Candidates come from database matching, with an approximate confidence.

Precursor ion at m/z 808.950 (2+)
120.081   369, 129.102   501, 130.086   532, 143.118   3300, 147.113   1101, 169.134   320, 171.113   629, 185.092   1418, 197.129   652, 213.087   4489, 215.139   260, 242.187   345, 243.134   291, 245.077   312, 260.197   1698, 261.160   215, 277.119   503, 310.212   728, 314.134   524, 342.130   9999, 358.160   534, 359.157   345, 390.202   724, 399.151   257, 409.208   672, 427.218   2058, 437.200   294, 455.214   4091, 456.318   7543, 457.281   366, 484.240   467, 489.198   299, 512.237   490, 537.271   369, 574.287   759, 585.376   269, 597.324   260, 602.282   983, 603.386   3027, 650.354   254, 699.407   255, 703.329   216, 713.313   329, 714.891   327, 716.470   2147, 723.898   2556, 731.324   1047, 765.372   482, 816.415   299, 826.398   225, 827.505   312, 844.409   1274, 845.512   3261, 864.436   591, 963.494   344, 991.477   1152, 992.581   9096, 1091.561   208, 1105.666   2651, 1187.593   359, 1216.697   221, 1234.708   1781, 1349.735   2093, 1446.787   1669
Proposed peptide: GIPDEIFELFPVLK
Probability correct: 99%
Not ruled out: -
Modifications: none
Molecular formula: C79H121N15O21
Order taken from the database: G1-I2, P11-V12
Matched peaks: 147.113: y1 | 260.197: y2 | 456.318: y4 | 603.386: y5 | 716.470: y6 | 845.512: y7 | 992.581: y8 | 1105.666: y9 | 1234.708: y10 | 1349.735: y11 | 1446.787: y12 | 723.898: y12 2+ | 171.113: b2 | 512.237: b5 | 129.102: y1-H2O | 130.086: y1-NH3 | 242.187: y2-H2O | 827.505: y7-H2O | 1216.697: y10-H2O | 714.891: y12-H2O 2+ | 143.118: a2 | 484.240: a5 | 169.134: int PV-CO | 185.092: int PD-CO | 197.129: int PV | 213.087: int PD | 215.139: int EI-CO | 243.134: int EI | 245.077: int DE | 261.160: int IF | 277.119: int FE | 310.212: int PVL | 342.130: int PDE | 358.160: int DEI | 390.202: int EIF | 455.214: int IPDE | 457.281: int LFPV | 537.271: int FELF | 602.282: int PDEIF | 731.324: int PDEIFE | 120.081: immonium F

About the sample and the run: The sample under study is from Synechocystis sp. PCC 6803 substr. GT-I. Recorded for this sample: strain: PCC 6803 substrain GT-I; material: cells; medium: BG-11; setting: turbidostat photobioreactor, artificial day-night light regime, 7% CO2. Protease for the digest: trypsin. Fragmentation was carried out by HCD, with Q Exactive HF as the instrument.